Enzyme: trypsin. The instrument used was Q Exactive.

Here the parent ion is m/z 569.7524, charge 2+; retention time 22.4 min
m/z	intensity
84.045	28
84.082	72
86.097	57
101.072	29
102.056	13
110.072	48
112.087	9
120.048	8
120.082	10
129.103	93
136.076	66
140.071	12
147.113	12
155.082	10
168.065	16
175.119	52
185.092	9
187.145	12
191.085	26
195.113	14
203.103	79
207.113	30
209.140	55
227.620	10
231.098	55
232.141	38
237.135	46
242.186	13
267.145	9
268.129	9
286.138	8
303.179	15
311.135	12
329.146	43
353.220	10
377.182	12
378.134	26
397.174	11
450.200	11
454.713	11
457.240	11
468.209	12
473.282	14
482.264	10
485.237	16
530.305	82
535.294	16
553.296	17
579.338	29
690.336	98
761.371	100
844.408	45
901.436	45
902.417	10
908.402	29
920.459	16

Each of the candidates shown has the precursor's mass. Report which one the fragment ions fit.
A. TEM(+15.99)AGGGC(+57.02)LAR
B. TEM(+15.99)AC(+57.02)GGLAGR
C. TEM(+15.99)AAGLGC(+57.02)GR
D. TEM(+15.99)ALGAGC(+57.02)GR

(B)
The number of matched b and y ions is 7 for A, 11 for B, 8 for C and 8 for D.

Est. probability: 99%
Assignments:
immonium E-H2O: 84.045
immonium L/I: 86.097
immonium E: 102.056
immonium R-NH3: 112.087
y1: 175.119
a2: 203.103
b2: 231.098
y2: 232.141
y3: 303.179
b3: 378.134
y9++: 454.713
y5: 473.282
y6: 530.305
y7: 690.336
y8: 761.371
y9-CH4SO: 844.408
y9: 908.402